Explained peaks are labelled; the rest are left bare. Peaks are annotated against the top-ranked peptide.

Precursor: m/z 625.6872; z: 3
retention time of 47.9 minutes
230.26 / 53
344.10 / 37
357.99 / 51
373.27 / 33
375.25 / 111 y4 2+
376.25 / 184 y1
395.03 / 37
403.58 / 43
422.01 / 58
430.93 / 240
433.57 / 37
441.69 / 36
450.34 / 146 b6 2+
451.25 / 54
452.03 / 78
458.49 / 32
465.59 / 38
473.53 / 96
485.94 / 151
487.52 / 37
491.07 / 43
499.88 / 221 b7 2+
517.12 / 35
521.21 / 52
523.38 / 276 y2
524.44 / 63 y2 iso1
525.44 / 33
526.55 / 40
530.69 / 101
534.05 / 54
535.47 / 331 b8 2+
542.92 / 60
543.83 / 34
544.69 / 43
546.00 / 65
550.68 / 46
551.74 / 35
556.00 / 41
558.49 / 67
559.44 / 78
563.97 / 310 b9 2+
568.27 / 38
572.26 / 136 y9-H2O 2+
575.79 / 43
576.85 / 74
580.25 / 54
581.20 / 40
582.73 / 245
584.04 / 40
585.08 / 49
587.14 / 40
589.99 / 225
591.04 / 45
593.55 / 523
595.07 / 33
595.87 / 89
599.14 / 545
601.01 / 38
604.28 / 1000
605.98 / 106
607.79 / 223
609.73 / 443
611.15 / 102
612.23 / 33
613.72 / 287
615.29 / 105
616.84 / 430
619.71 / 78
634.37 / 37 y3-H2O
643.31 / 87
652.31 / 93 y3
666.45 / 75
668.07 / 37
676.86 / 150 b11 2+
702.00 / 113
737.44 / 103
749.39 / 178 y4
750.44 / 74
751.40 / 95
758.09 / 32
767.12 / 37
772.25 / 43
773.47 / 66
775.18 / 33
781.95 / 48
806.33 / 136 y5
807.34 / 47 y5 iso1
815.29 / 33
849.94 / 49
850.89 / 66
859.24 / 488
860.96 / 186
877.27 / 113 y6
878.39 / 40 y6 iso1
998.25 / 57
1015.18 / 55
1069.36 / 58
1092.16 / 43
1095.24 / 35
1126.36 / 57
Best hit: [TMT6plex]-RAQEQGVAGPEFK[TMT6plex] (prob. 99%)
Modifications: a TMT 6/10/11-plex tag on the N-terminus and a TMT 6/10/11-plex tag on K13 | Formula: C77[13C]8H137N21[15N]2O24 | Calculated monoisotopic mass: 1874.0416 Da | Cleavages seen: 7 of 12 | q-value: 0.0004 | Protein: Kinesin-like protein KIF21B (KIF21B, O75037) | Neutral mass: 1874.040 Da | Order not fixed by the main ion series: R1-G6

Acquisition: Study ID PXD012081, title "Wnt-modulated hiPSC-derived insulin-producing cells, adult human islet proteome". The sample was prepared from Homo sapiens. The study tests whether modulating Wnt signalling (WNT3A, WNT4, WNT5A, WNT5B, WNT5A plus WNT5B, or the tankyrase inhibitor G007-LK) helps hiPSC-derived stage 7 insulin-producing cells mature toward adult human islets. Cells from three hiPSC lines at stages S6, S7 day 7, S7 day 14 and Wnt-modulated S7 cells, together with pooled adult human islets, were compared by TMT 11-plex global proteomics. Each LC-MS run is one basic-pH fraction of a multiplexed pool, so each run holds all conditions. Sample conditions: run type: fraction series; material: hiPSC-derived pancreatic endocrine cells and adult pancreatic islets (mixed in TMT pool); extract: basic pH reversed-phase peptide fraction. The proteins underwent trypsin digestion. Instrument used: Orbitrap Fusion. Fragmentation used: CID. Fragment masses are of low resolution, good to about 0.5 m/z.